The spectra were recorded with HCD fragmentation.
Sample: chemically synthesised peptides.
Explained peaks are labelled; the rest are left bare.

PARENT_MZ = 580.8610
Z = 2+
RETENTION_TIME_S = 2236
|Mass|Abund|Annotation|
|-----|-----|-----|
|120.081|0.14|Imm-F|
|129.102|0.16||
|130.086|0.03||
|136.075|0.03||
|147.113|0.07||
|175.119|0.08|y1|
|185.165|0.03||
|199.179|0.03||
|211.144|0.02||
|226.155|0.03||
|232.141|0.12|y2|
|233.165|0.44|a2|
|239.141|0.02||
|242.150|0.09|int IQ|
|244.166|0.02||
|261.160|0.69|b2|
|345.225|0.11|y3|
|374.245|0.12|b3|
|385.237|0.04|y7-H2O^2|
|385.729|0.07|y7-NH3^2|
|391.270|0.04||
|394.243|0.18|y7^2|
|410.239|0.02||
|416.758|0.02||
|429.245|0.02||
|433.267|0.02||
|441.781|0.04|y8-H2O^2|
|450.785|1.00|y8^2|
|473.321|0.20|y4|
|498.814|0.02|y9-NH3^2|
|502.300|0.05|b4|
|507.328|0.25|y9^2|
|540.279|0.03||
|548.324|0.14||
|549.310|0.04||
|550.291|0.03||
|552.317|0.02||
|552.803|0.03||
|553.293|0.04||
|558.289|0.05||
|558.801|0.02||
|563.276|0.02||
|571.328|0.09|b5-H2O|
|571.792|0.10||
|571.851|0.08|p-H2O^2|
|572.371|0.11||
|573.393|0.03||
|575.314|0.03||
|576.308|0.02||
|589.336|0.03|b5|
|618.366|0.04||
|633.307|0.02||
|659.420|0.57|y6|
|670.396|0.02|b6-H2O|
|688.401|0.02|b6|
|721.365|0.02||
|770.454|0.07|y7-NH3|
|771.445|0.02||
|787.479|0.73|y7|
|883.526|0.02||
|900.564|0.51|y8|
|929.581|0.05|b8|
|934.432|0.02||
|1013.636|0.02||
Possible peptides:
#1 FLIQSVKIGR - 0.99
Modifications: none | Monoisotopic mass: 1159.7077 Da | Mass error: -0.2 ppm | Matched intensity: 80% | Cleavages seen: 9 of 9 | Order not fixed by the main ion series: none